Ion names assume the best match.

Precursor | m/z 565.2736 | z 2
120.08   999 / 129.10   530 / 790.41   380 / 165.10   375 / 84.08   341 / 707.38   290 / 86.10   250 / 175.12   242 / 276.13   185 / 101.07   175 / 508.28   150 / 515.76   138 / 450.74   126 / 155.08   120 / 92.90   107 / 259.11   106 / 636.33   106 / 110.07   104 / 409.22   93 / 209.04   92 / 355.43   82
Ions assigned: 175.12 is y1 | 409.22 is y3 | 508.28 is y4 | 636.33 is y5 | 707.38 is y6 | 276.13 is b2 | 259.11 is b2-NH3 | 101.07 is immonium Q | 120.08 is immonium F
First choice: FQM[Oxidation]AQVAYR
How sure: 99%
Lower-ranked matches: none found
Mass error: -5.3 ppm; Matched intensity: 47%; Backbone bonds with an ion: 6 of 8; Source protein: Putative 3-oxoadipate enol-lactonase (NITMOv2_4059, A0A0K2GHL3); Protein's organism: Nitrospira moscoviensis; Neutral mass: 1128.533 Da; Order taken from the database: F1-Q2, A7-Y8

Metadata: The analysed material came from Nitrospira moscoviensis. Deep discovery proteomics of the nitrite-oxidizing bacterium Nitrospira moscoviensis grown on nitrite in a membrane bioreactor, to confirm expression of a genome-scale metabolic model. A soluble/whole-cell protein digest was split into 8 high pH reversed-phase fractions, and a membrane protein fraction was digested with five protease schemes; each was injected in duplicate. Proteolysis: trypsin. MS/MS acquired on Q Exactive.